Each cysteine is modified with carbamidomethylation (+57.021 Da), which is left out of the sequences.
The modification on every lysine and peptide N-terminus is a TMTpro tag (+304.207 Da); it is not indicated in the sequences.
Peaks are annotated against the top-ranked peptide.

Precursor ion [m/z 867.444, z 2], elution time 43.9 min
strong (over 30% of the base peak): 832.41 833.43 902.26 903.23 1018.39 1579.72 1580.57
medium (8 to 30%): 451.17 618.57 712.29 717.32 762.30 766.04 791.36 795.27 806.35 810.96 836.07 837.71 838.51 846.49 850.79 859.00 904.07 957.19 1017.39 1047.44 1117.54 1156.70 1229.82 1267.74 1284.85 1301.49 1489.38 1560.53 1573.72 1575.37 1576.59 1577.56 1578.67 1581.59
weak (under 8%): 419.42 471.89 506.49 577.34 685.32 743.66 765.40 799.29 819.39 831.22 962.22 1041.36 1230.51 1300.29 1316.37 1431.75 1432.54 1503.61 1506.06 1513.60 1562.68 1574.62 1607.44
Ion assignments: 765.40 [y7] | 902.26 [y8 +H] | 1017.39 [y9 +D] | 618.57 [b3 +EAL] | 717.32 [b4 +V] | 832.41 [b5 +D] | 1431.75 [b10]
Ranking:
1. EALVDHGEEFAGR (99%)
Elemental formula: C69[13C]7H117N19[15N]2O25 | Monoisotopic mass: 1732.8705 Da | Bonds covered: 5 of 12 | Residues whose order the peaks leave open: E1-L3, G7-F10, A11-R13

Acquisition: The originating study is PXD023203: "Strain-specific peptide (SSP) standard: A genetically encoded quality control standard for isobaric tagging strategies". The sample is from Mus musculus. Protein digestion was performed with trypsin. Tandem mass spectra were obtained on Orbitrap Eclipse by means of CID fragmentation. Fragment masses are of low resolution, good to about 0.5 m/z.